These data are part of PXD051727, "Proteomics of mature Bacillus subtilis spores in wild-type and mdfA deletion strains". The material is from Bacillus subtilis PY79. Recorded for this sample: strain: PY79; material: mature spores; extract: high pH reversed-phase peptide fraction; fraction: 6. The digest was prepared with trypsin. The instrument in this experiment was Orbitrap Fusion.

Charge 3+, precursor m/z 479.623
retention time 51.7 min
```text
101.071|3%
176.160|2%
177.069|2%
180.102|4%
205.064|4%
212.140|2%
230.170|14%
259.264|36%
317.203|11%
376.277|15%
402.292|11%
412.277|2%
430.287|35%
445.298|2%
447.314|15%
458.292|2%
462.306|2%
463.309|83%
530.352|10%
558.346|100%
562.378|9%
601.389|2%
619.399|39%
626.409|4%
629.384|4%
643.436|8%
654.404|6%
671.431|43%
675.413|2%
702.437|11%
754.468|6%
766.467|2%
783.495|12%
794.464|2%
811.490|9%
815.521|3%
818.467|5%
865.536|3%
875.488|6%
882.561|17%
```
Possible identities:
1. (+229.16)-SIQLM(+15.99)GVSK(+229.16) (very strong)
Chemical formula: C57[13C]8H115N13[15N]2O18S
Theoretical neutral mass: 1435.8474 Da
Intensity explained: 81%
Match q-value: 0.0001
Protein match: Glucose uptake protein GlcU (glcU, P40420)
Position in protein: 78-86
Measured neutral mass: 1435.847 Da
Order not fixed by the main ion series: none
Fragment matches:
```text
101.071|3% Imm-Q
176.160|2% unknown
177.069|2% M(+15.99)G-CO internal
180.102|4% unknown
205.064|4% M(+15.99)G internal
212.140|2% unknown
230.170|14% intact tag
259.264|36% unknown
317.203|11% b1
376.277|15% y1
402.292|11% a2
412.277|2% b2-H2O
430.287|35% b2
445.298|2% y2-H2O
447.314|15% unknown
458.292|2% precursor-CH4SO^3
462.306|2% unknown
463.309|83% y2
530.352|10% a3
558.346|100% b3
562.378|9% y3
601.389|2% y4-H2O
619.399|39% y4
626.409|4% unknown
629.384|4% unknown
643.436|8% a4
654.404|6% b4-NH3
671.431|43% b4
675.413|2% unknown
702.437|11% y5-CH4SO
754.468|6% b5-CH4SO
766.467|2% unknown
783.495|12% unknown
794.464|2% unknown
811.490|9% b6-CH4SO
815.521|3% y6-CH4SO
818.467|5% b5
865.536|3% unknown
875.488|6% b6
882.561|17% unknown
```